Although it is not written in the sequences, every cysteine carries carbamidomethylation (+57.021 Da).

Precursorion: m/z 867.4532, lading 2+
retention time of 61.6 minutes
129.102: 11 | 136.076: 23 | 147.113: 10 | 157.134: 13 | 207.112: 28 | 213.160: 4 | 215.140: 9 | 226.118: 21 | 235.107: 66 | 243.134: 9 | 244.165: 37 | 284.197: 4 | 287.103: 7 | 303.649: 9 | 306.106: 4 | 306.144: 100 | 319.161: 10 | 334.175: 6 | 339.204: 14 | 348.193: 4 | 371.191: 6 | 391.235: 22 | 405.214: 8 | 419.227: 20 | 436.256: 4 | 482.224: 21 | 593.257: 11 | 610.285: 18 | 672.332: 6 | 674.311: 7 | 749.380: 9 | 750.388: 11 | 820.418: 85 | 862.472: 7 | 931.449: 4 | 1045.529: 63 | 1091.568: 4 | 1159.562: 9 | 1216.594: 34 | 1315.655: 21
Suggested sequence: AYAIVGNPQPIQYGDK
Assignment confidence: probable
Modifications: none
Chemical formula: C79H120N20O24
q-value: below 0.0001
Protein: Citrate lyase alpha chain (citF, A0AAX1K3X1)
Protein positions: 477-492
Precursor neutral mass: 1732.892 Da
Fragment matches:
129.102: 11 "y1-H2O" | 136.076: 23 "Y immonium" | 147.113: 10 "y1" | 157.134: 13 "?" | 207.112: 28 "a2" | 213.160: 4 "int IV" | 215.140: 9 "?" | 226.118: 21 "int PQ" | 235.107: 66 "b2" | 243.134: 9 "?" | 244.165: 37 "?" | 284.197: 4 "int AIV" | 287.103: 7 "?" | 303.649: 9 "?" | 306.106: 4 "?" | 306.144: 100 "b3" | 319.161: 10 "y3" | 334.175: 6 "?" | 339.204: 14 "int QPI" | 348.193: 4 "int YAI" | 371.191: 6 "?" | 391.235: 22 "a4" | 405.214: 8 "int IQY" | 419.227: 20 "b4" | 436.256: 4 "int PQPI" | 482.224: 21 "y4" | 593.257: 11 "y5-NH3" | 610.285: 18 "y5" | 672.332: 6 "b7-NH3" | 674.311: 7 "int PIQYGD" | 749.380: 9 "?" | 750.388: 11 "y14^2" | 820.418: 85 "y7" | 862.472: 7 "?" | 931.449: 4 "y8-NH3" | 1045.529: 63 "y9" | 1091.568: 4 "?" | 1159.562: 9 "y10" | 1216.594: 34 "y11" | 1315.655: 21 "y12"

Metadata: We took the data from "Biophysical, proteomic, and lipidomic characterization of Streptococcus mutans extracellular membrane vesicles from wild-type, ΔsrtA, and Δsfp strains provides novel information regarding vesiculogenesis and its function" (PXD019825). Sample from Streptococcus mutans serotype C. The peptides result from digestion with trypsin. Analysis was carried out on Q Exactive HF.